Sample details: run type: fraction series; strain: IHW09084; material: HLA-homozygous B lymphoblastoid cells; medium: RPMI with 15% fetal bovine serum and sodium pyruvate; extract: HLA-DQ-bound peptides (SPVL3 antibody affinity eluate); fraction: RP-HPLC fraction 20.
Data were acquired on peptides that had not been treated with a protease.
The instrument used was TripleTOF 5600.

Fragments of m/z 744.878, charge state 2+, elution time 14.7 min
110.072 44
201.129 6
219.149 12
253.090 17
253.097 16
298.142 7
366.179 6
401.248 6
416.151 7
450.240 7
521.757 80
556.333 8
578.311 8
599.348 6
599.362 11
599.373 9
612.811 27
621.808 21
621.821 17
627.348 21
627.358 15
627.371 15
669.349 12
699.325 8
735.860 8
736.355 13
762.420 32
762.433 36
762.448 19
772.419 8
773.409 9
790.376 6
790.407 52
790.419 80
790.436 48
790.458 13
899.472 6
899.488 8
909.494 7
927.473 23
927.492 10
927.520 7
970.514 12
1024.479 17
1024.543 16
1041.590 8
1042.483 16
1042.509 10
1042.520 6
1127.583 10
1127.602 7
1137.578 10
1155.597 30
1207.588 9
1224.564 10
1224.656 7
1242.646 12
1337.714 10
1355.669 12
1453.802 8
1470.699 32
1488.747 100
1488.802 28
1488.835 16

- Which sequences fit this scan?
  * QRGLTAYHDISLD (confident)

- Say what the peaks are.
  imm. H at 110.072, int(HDI) at 366.179, b9++ at 521.757, a6 at 599.362, b11-H2O++ at 612.811, b11++ at 621.821, b6 at 627.358, b12-H2O++ at 669.349, y6 at 699.325, prec-H2O++ at 735.860, prec-NH3++ at 736.355, b7-H2O at 772.419, b7-NH3 at 773.409, b7 at 790.419, a8 at 899.488, b8 at 927.473, b9-H2O at 1024.479, b9 at 1042.509, a10 at 1127.602, b10-H2O at 1137.578, b10 at 1155.597, b11 at 1242.646, b12-H2O at 1337.714, prec at 1488.747